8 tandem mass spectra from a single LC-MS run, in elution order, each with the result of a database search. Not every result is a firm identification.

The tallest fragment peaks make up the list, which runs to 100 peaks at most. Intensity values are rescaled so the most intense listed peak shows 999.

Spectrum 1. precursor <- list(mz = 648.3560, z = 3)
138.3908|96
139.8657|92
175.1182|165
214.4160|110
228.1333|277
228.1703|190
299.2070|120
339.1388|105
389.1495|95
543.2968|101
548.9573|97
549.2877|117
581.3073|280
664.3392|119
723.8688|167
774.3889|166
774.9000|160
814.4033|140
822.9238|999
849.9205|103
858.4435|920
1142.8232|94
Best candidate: VKAPTGLDQNRVPYTQR [0.90]
Modifications: none
Calculated monoisotopic mass: 1942.0385 Da
Explained intensity: 68%
Cleavages seen: 6 of 16
From protein: Fatty acid synthase subunit beta (ASPBRDRAFT_194025, A0A1L9UV02)
Peak labels: 175.1182 is y1, 664.3392 is y5, 581.3073 is y9++, 723.8688 is y12++, 822.9238 is y14++, 858.4435 is y15++, 228.1703 is b2, 299.2070 is b3, 814.4033 is y14-NH3++, 849.9205 is y15-NH3++

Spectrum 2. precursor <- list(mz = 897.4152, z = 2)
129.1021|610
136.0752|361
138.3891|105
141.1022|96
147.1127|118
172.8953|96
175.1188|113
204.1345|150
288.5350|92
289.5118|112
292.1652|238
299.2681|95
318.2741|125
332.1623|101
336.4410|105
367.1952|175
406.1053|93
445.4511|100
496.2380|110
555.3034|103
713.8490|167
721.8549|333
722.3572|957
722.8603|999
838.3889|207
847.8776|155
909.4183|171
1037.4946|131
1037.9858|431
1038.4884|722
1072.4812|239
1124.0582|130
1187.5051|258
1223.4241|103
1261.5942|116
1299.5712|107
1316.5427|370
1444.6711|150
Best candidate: VSYKEDYANLDEYGK [0.99]
Modifications: none
Calculated monoisotopic mass: 1792.8156 Da
Explained intensity: 36%
Cleavages seen: 11 of 14
From protein: Plasma membrane ATPase (ASPBRDRAFT_131155, A0A1L9UCL1)
Peak labels: 147.1127 is y1, 204.1345 is y2, 367.1952 is y3, 496.2380 is y4, 838.3889 is y7, 909.4183 is y8, 1072.4812 is y9, 1187.5051 is y10, 1316.5427 is y11, 1444.6711 is y12, 847.8776 is y14++, 129.1021 is y1-H2O, 332.1623 is b3-H2O, 136.0752 is immonium Y

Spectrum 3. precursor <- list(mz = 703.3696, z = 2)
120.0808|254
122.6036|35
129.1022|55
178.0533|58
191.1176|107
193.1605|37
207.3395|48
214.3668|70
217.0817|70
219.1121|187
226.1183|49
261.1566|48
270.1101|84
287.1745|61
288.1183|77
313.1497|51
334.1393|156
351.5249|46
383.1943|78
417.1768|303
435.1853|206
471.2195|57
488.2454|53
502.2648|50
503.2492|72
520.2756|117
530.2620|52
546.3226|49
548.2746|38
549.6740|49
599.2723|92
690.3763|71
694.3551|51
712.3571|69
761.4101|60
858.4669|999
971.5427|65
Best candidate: FADTIPAGSSAQLK [0.99]
Modifications: none
Calculated monoisotopic mass: 1404.7249 Da
Explained intensity: 78%
Cleavages seen: 7 of 13
From protein: Aminopeptidase (ASPBRDRAFT_55767, A0A1L9UHS6)
Peak labels: 546.3226 is y5, 690.3763 is y7, 761.4101 is y8, 858.4669 is y9, 971.5427 is y10, 219.1121 is b2, 334.1393 is b3, 435.1853 is b4, 548.2746 is b5, 129.1022 is y1-H2O, 417.1768 is b4-H2O, 530.2620 is b5-H2O, 191.1176 is a2, 520.2756 is a5, 694.3551 is precursor-H2O++, 217.0817 is DT internal, 226.1183 is PAG internal, 270.1101 is ADT-H2O internal, 288.1183 is ADT internal, 313.1497 is PAGS internal, 471.2195 is PAGSSA internal, 120.0808 is immonium F

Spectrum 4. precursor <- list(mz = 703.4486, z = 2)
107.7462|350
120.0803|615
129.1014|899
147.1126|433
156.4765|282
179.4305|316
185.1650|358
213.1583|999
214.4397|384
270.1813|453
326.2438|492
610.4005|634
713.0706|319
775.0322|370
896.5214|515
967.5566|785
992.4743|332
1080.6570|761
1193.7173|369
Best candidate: LVIIAANTPPLRK [0.99]
Modifications: none
Calculated monoisotopic mass: 1404.8817 Da
Explained intensity: 65%
Cleavages seen: 6 of 12
From protein: Ribosomal protein eL8/eL30/eS12/Gadd45 domain-containing protein (ASPBRDRAFT_186548, A0A1L9U6N6)
Peak labels: 147.1126 is y1, 610.4005 is y5, 896.5214 is y8, 967.5566 is y9, 1080.6570 is y10, 1193.7173 is y11, 213.1583 is b2, 326.2438 is b3, 129.1014 is y1-H2O, 185.1650 is a2

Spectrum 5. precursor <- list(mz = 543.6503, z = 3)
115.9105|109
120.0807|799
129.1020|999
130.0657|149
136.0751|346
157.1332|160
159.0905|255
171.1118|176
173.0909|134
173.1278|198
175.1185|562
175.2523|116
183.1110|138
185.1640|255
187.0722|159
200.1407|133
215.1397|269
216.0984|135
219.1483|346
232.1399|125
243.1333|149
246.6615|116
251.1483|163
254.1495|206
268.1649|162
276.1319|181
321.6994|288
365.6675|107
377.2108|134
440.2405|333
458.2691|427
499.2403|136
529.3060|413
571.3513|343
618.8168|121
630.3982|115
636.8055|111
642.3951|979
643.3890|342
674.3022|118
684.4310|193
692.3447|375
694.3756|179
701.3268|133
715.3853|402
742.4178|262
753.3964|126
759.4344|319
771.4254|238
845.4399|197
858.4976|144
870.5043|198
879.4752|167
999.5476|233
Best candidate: KLAGFLEVEPEKLR [0.90]
Modifications: none
Calculated monoisotopic mass: 1627.9297 Da
Explained intensity: 35%
Cleavages seen: 6 of 13
From protein: Eukaryotic translation initiation factor 3 subunit L (ASPBRDRAFT_65600, A0A1L9UJP0)
Peak labels: 175.1185 is y1, 642.3951 is y5, 321.6994 is y5++, 771.4254 is y6, 870.5043 is y7, 999.5476 is y8, 694.3756 is y12++, 630.3982 is b6, 759.4344 is b7, 858.4976 is b8, 200.1407 is y3-NH3++, 377.2108 is y6-H2O++, 742.4178 is b7-NH3, 276.1319 is AGF internal, 120.0807 is immonium F

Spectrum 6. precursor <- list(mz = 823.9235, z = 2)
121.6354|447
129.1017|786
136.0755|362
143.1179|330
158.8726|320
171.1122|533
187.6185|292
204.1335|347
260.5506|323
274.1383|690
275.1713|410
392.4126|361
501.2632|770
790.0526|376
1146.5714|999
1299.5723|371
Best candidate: AVVDYLDRVDPEAGK [0.90]
Modifications: none
Calculated monoisotopic mass: 1645.8312 Da
Explained intensity: 59%
Cleavages seen: 4 of 14
From protein: Erythromycin esterase (ASPBRDRAFT_129440, A0A1L9UFT1)
Peak labels: 204.1335 is y2, 275.1713 is y3, 501.2632 is y5, 171.1122 is b2, 1146.5714 is b10, 129.1017 is y1-H2O, 143.1179 is a2, 136.0755 is immonium Y

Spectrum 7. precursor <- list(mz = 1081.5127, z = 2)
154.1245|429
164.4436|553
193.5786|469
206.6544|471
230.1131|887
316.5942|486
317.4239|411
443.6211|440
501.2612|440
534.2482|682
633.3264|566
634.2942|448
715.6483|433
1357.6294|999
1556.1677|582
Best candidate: TQYGQGAVSFQFSQVGNDTK [0.60]
Peak labels: 534.2482 is y5, 633.3264 is y6, 1357.6294 is y12, 230.1131 is b2

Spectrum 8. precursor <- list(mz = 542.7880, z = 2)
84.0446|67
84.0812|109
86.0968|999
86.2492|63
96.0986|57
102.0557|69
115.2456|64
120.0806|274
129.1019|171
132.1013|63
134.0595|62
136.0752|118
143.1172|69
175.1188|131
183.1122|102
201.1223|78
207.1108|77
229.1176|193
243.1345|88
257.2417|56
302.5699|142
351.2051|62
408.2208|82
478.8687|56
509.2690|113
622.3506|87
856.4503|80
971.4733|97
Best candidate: IDSFLTGFGK [0.99]
Modifications: none
Calculated monoisotopic mass: 1083.5601 Da
Explained intensity: 63%
Cleavages seen: 5 of 9
From protein: A-pheromone processing metallopeptidase Ste23 (ASPBRDRAFT_30457, A0A1L9UK88)
Peak labels: 408.2208 is y4, 509.2690 is y5, 622.3506 is y6, 856.4503 is y8, 971.4733 is y9, 229.1176 is b2, 129.1019 is y1-H2O, 201.1223 is a2, 84.0812 is immonium K-NH3, 86.0968 is immonium L/I, 120.0806 is immonium F

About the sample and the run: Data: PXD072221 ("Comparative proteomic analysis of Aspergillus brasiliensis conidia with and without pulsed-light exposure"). Sample species: Aspergillus brasiliensis CBS 101740. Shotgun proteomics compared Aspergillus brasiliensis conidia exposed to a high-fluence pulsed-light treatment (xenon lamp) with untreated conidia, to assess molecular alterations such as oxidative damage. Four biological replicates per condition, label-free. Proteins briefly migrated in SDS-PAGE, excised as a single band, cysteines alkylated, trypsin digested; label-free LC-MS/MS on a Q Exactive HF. Experimental condition: strain: CBS 101740; material: conidia; treatment: untreated control; dose: 0 J/cm2. Peptides were produced with trypsin as the protease. Measurements were performed with Q Exactive HF as the instrument.